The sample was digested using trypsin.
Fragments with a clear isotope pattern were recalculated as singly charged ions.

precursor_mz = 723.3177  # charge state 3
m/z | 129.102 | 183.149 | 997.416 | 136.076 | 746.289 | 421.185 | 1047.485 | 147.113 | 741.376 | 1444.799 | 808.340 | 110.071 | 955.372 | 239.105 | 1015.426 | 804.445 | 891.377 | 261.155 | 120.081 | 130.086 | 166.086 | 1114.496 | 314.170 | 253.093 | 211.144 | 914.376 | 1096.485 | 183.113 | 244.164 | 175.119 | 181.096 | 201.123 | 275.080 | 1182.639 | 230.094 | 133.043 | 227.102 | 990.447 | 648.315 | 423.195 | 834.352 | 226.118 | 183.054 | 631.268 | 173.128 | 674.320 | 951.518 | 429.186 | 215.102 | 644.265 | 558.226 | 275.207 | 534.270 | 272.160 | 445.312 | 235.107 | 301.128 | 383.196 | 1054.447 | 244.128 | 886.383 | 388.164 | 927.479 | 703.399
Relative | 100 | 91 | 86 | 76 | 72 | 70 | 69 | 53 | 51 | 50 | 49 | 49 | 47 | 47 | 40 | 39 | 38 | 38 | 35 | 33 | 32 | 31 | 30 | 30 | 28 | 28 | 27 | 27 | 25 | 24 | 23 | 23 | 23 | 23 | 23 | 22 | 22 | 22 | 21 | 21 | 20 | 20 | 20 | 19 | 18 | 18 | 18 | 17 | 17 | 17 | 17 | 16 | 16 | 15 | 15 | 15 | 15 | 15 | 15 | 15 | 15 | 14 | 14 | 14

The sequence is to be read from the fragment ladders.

Converting the precursor at m/z 723.3177 (3+) to neutral mass gives 2166.931 Da.

The y-ion series, read from the C-terminus, with a start of 19.018 (water plus a proton):
y1 147.113: +128.095 = K
y2 261.155: +114.042 = N
y3 421.185: +160.030 = C(+57.02)
y4 534.270: +113.085 = L/I
y5 648.315: +114.045 = N
y6 808.340: +160.025 = C(+57.02)
y7 955.372: +147.032 = M(+15.99)
y8 1054.447: +99.075 = V
Spacing between the final y ion and MH+: 1113.49 = a stretch that the mass alone does not identify

b-ion series, N-terminus onward, starting at 1.007 (a proton):
b(n) 631.268: +630.261 = a stretch that the mass alone does not identify
b(n) 746.289: +115.021 = D
b(n) 914.376: +168.087 = perhaps A + P (order unknown)
b(n) 1015.426: +101.050 = T
b(n) 1114.496: +99.070 = V

Putting the steps together: {630.261}D{168.087}TVVM(ox)C(cam)NLC(cam)NK. This is not a full sequence. Leu and Ile weigh the same, so both are written L.

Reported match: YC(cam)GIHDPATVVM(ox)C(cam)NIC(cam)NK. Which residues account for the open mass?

- YC(cam)GIH: calculated 630.258, observed 630.261
- PA: calculated 168.090, observed 168.087
Its calculated mass is 2166.932 Da, and the precursor gives 2166.931.

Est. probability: 99%
Fragment matches:
y1	147.113
y2	261.155
y3	421.185
y4	534.270
y5	648.315
y6	808.340
y7	955.372
y8	1054.447
b5	631.268
b6	746.289
b8	914.376
b9	1015.426
b10	1114.496
y1-H2O	129.102
y1-NH3	130.086
y2-NH3	244.128
y7-CH4SO	891.377
y8-CH4SO	990.447
b9-H2O	997.416
b10-H2O	1096.485
a8	886.383
internal-ATV	272.160
internal-C(cam)NI	388.164
internal-GIHD	423.195
imm H	110.071
imm C(cam)	133.043
imm Y	136.076